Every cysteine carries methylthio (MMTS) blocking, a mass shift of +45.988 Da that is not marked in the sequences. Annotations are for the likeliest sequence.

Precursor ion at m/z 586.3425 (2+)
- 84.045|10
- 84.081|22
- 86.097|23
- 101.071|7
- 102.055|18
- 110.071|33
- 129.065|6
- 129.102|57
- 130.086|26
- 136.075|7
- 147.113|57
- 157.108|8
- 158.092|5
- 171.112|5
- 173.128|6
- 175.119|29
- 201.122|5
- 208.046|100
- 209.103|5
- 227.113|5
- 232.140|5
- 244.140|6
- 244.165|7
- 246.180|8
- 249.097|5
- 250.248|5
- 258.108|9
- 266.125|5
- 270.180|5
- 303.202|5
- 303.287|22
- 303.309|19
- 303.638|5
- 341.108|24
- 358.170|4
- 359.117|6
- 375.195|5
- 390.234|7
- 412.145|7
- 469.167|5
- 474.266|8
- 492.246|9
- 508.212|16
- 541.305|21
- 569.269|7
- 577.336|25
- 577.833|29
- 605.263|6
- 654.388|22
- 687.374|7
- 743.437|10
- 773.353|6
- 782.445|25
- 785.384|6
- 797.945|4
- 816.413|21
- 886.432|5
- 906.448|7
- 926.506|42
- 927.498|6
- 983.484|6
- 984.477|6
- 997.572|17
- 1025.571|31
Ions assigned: 84.045 (Imm-Q-17), 84.081 (Imm-K-17), 86.097 (Imm-L/I), 101.071 (Imm-Q), 129.102 (y1-18), 130.086 (y1-17), 147.113 (y1), 227.113 (b2-17), 244.140 (b2), 246.180 (y2), 303.202 (y3), 390.234 (y4), 541.305 (b5), 577.336 (precursor-18(2+)), 577.833 (precursor-17(2+)), 654.388 (b6), 782.445 (b7), 926.506 (b9), 997.572 (y10-18), 1025.571 (b10)
Hits:
* RSPSLLQSGVK	near certain
PTMs: none | Chemical formula: C50H90N16O16 | Error: -1.4 ppm | Matched intensity: 47% | Cleavages seen: 7 of 10 | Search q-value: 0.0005 | Organism: Mus musculus | Measured neutral mass: 1170.670 Da | Cleavage: one end was not made by the enzyme | Residues the ladder does not order: R1-S2, P3-L5

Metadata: organism=Mus musculus. Experimental condition: strain: TSGFP trophoblast stem cell line; material: trophoblast stem cells; genotype: Tbl1x-3xFlag overexpression; treatment: PD0325901; dose: 3 µM; extract: anti-FLAG co-immunoprecipitation of nuclear extract, on-bead digest; method: Q Exactive HF. Proteins were cut into peptides with trypsin. Which fragmentation method? HCD.